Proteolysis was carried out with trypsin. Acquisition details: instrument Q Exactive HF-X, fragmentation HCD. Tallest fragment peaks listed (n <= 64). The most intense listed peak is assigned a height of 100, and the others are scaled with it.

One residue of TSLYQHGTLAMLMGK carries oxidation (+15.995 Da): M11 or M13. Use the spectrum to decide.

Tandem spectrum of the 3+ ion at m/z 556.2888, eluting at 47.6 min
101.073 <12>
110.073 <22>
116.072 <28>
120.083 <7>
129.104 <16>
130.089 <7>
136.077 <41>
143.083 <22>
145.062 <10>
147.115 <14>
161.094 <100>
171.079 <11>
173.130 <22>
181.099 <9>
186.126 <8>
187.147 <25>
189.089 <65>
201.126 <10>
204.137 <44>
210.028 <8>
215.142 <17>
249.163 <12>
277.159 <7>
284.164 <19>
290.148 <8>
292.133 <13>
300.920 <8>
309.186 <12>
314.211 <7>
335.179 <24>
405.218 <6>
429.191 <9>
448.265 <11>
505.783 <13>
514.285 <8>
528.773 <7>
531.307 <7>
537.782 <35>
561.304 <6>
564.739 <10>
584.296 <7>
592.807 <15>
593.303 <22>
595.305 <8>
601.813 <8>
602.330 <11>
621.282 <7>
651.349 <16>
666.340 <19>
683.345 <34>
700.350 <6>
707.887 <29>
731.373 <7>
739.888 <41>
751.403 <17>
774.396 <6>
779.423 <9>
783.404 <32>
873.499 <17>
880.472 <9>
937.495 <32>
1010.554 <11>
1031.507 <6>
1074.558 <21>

Compatible with y3 at 335.179 and y4 at 448.265: M11. Not compatible: M13. The modification sits at M11, so the peptide is TSLYQHGTLAM[Oxidation]LMGK.

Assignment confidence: 0.99
Fragment assignments:
- y1, 147.115
- y2, 204.137
- y3, 335.179
- y4, 448.265
- y5, 595.305
- y6, 666.340
- y7, 779.423
- y8, 880.472
- y9, 937.495
- y10, 1074.558
- y10^2+, 537.782
- y11^2+, 601.813
- y12^2+, 683.345
- y13^2+, 739.888
- y14^2+, 783.404
- b2, 189.089
- b5, 593.303
- y1-H2O, 129.104
- y1-NH3, 130.089
- y2-H2O, 186.126
- y9-CH4SO, 873.499
- y10-CH4SO, 1010.554
- y10-CH4SO^2+, 505.783
- y10-H2O^2+, 528.773
- y11-H2O^2+, 592.807
- y12-CH4SO^2+, 651.349
- y13-CH4SO^2+, 707.887
- y13-NH3^2+, 731.373
- y14-CH4SO^2+, 751.403
- y14-H2O^2+, 774.396
- b2-H2O, 171.079
- b3-H2O, 284.164
- a2, 161.094
- int. SL-CO, 173.130
- int. TL-CO, 187.147
- int. SL, 201.126
- int. TL, 215.142
- int. LY-CO, 249.163
- int. LY, 277.159
- int. YQ, 292.133
- int. LYQ, 405.218
- int. YQH, 429.191
- Q immonium, 101.073
- H immonium, 110.073
- Y immonium, 136.077